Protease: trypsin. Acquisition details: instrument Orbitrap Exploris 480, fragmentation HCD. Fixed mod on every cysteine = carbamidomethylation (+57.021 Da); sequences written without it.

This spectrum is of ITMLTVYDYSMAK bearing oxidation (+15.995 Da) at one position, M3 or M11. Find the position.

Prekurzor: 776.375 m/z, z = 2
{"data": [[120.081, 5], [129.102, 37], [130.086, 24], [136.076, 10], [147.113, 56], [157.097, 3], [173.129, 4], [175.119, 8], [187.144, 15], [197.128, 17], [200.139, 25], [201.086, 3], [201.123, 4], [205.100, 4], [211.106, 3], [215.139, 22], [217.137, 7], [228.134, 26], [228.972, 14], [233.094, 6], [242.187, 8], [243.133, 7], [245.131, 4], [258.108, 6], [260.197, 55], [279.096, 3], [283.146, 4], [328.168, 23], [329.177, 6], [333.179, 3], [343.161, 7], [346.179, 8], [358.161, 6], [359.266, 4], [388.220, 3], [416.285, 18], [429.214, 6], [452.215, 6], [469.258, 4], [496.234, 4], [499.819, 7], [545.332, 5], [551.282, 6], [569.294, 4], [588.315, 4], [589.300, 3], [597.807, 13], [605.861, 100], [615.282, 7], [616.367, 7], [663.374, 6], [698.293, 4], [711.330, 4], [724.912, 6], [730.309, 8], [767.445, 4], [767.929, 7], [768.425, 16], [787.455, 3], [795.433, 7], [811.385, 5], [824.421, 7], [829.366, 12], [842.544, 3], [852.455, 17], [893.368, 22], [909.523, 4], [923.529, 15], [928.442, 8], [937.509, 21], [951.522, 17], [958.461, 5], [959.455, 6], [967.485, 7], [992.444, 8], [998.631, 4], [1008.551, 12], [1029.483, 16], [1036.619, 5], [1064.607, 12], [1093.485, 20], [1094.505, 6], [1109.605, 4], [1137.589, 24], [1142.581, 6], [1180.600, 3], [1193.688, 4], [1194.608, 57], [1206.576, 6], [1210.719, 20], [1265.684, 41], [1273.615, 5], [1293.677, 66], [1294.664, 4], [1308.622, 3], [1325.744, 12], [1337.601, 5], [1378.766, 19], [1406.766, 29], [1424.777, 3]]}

M11 fits y7 at 893.368, y8 at 992.444 and y9 at 1093.485; the alternative, M3, fails to. The peptide is ITMLTVYDYSM[Oxidation]AK, with the modification on M11.

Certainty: 99%
Annotated peaks: 129.102: y1-H2O, 130.086: y1-NH3, 136.076: imm. Y, 147.113: y1, 187.144: a2, 197.128: b2-H2O, 200.139: y2-H2O, 201.123: y2-NH3, 215.139: b2, 328.168: b3-H2O, 346.179: b3, 388.220: y4-CH4SO, 452.215: y4, 551.282: y5-CH4SO, 615.282: y5, 711.330: y12-NH3++, 730.309: y6, 829.366: y7-CH4SO, 893.368: y7, 928.442: y8-CH4SO, 992.444: y8, 1093.485: y9, 1206.576: y10, 1273.615: y11-CH4SO, 1337.601: y11
Looks chimeric with: LEDYAFLSDYGEK (2+, m/z 775.36): 243.133: b2, 333.179: y3, 358.161: b3, 811.385: y7, 1029.483: y9